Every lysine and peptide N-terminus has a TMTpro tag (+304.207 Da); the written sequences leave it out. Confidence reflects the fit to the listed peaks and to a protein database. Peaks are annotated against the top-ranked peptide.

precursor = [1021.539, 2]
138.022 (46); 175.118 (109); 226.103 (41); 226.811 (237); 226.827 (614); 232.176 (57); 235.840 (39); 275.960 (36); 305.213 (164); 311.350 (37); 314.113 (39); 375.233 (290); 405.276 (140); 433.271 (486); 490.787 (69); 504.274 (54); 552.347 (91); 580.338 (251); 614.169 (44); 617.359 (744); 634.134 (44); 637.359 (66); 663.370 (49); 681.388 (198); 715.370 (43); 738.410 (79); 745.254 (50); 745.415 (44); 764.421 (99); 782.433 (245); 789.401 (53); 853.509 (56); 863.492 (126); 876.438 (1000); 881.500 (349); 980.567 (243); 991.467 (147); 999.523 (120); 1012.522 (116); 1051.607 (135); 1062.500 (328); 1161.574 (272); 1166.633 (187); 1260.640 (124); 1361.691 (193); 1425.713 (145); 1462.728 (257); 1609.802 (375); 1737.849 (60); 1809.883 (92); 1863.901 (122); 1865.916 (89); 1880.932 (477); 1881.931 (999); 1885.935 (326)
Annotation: {"175.118": "y1 +R", "375.233": "y3 +SI", "504.274": "y4 +E", "617.359": "y5 +I", "789.401": "y7 +GD", "876.438": "y8 +S", "991.467": "y9 +D", "1062.500": "y10 +A", "1161.574": "y11 +V", "1260.640": "y12 +V", "1361.691": "y13 +T", "1462.728": "y14 +T", "1609.802": "y15 +F", "433.271": "b1 +Q", "580.338": "b2 +F", "681.388": "b3 +T", "782.433": "b4 +T", "881.500": "b5 +V", "980.567": "b6 +V", "1051.607": "b7 +A", "1166.633": "b8 +D", "1425.713": "b11 +SGD", "663.370": "b3-H2O", "764.421": "b4-H2O", "863.492": "b5-H2O", "1737.849": "b14-NH3", "405.276": "a1", "552.347": "a2", "853.509": "a5", "1012.522": "p-H2O++", "305.213": "intact tag"}
Rank 1: QFTTVVADSGDIESIR
Certainty: 0.99
Modified residues: only the fixed ones; Molecular formula: C82[13C]7H145N21[15N]2O31; Theoretical neutral mass: 2041.0652 Da; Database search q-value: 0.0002

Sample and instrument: Proteins were digested with trypsin. Measured on Orbitrap Fusion Lumos.